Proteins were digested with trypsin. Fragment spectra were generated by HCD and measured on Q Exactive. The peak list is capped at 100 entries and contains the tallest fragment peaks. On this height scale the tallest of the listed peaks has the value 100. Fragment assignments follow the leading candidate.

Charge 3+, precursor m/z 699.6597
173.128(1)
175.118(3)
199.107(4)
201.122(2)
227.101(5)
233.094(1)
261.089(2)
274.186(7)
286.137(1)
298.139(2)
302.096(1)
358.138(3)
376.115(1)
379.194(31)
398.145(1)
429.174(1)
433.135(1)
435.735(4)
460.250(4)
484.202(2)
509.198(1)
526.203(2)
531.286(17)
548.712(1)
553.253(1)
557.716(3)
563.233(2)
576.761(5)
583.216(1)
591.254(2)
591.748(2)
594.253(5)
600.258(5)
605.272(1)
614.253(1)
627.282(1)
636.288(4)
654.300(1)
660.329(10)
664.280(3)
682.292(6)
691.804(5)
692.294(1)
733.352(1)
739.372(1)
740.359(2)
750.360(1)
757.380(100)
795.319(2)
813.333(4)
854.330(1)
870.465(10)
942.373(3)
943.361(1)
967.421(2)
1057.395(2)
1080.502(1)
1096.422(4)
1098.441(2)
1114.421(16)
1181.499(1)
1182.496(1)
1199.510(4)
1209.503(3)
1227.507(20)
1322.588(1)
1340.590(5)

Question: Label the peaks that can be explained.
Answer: 175.118 [y1 +R], 274.186 [y2 +V], 460.250 [y4 +GE], 531.286 [y5 +A], 660.329 [y6 +E], 757.380 [y7 +P], 379.194 [y7 2+], 870.465 [y8 +L], 435.735 [y8 2+], 261.089 [b2 +EM], 398.145 [b3 +H], 526.203 [b4 +Q], 682.292 [b6 +GV], 813.333 [b7 +M], 942.373 [b8 +E], 1057.395 [b9 +D], 1114.421 [b10 +G], 557.716 [b10 2+], 1227.507 [b11 +L], 614.253 [b11 2+], 1340.590 [b12 +L], 739.372 [y7-H2O], 740.359 [y7-NH3], 664.280 [b6-H2O], 795.319 [b7-H2O], 1096.422 [b10-H2O], 548.712 [b10-H2O 2+], 1209.503 [b11-H2O], 1322.588 [b12-H2O], 233.094 [a2], 654.300 [a6], 1199.510 [a11], 199.107 [PE-CO internal], 227.101 [PE internal], 286.137 [DGL internal], 298.139 [PEA internal], 302.096 [EDG internal], 376.115 [MED internal], 433.135 [MEDG internal], 484.202 [PEAGE internal]

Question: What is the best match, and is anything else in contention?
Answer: EMHQGVMEDGLLPEAGEVR [firm]

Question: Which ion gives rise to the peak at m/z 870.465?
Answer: The peak at m/z 870.465 belongs to y8, i.e. the last 8 residues (LPEAGEVR), charge 1+.